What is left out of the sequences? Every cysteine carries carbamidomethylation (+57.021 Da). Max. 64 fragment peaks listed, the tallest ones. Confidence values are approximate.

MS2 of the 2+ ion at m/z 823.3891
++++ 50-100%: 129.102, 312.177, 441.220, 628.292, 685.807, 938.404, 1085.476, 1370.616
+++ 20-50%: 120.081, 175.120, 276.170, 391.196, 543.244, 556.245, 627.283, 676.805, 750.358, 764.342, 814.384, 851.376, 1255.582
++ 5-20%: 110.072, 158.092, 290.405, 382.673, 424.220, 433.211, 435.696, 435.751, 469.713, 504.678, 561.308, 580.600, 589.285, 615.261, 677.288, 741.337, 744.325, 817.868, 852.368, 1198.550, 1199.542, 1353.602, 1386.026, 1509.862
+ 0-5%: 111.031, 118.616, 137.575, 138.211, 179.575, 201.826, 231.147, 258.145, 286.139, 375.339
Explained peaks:
ion	m/z
y1 +R	175.120
y2 +H	312.177
y3 +E	441.220
y4 +D	556.245
y5 +A	627.283
y6 +H	764.342
y7 +S	851.376
y8 +S	938.404
y8++	469.713
y9 +F	1085.476
y9++	543.244
y10 +L	1198.550
y11 +G	1255.582
y11++	628.292
y12 +N[+0.9840]	1370.616
y12++	685.807
b2 +FK	276.170
b3 +N[+0.9840]	391.196
b5 +GL	561.308
y1-NH3	158.092
y12-H2O++	676.805
y12-NH3++	677.288
y13-NH3++	741.337
b8-NH3++	433.211
precursor-H2O++	814.384
N[+0.9840]GL internal	286.139
imm(H)	110.072
imm(F)	120.081
First choice: FKN[+0.9840]GLFSSHADEHR [99%]
Modifications: deamidation on N3 | Molecular formula: C72H104N22O23 | Calculated monoisotopic mass: 1644.7645 Da | Taxon: Homo sapiens | Measured neutral mass: 1644.764 Da | Order not shown by the fragments: F1-K2

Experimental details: Taxon: Homo sapiens. Proteolysis was carried out with trypsin. Fragmented using HCD.